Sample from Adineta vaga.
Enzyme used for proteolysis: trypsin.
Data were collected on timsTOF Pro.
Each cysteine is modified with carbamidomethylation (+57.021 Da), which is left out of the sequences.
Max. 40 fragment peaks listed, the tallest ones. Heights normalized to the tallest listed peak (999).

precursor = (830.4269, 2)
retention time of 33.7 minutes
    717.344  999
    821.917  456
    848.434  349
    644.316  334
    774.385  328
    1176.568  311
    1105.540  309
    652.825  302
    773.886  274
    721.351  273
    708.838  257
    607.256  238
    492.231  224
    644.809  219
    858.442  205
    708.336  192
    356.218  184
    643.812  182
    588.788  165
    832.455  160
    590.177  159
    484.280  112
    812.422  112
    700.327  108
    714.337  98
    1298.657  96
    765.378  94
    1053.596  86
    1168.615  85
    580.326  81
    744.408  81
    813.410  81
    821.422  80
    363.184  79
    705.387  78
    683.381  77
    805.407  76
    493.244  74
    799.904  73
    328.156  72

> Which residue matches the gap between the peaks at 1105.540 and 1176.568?
Peak-to-peak difference 71.028; matches alanine (A), residue mass 71.037.

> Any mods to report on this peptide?
Negative.

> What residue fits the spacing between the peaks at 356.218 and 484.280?
Measured gap 128.062 versus residue mass 128.059: a match to glutamine (Q).

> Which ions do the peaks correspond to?
363.184 -> y3 +SEK | 492.231 -> y4 +E | 607.256 -> y5 +D | 848.434 -> y7 +KL | 1105.540 -> y9 +QE | 1176.568 -> y10 +A | 588.788 -> y10 2+ | 652.825 -> y11 2+ +Q | 717.344 -> y12 2+ +E | 773.886 -> y13 2+ +L | 356.218 -> b3 +ILE | 484.280 -> b4 +Q | 683.381 -> b6 +AQ | 812.422 -> b7 +E | 1053.596 -> b9 +KL | 1168.615 -> b10 +D | 643.812 -> y11-H2O 2+ | 644.316 -> y11-NH3 2+ | 708.336 -> y12-H2O 2+ | 708.838 -> y12-NH3 2+ | 765.378 -> y13-NH3 2+ | 821.422 -> precursor-H2O 2+ | 821.917 -> precursor-NH3 2+ | 774.385 -> y13 2+ M+1

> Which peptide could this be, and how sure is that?
ILEQAQEKLDESEK (very strong)

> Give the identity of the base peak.
The ion observed at m/z 717.344 is y12 2+. It represents the last 12 residues (EQAQEKLDESEK), charge 2+.

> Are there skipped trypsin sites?
Missed sites: 1, after K8.

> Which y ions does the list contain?
y3, y4, y5, y7, y9, y10, y11, y12 and y13.

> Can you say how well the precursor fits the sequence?
Since the calculated m/z is 830.4254, the error works out to +1.8 ppm.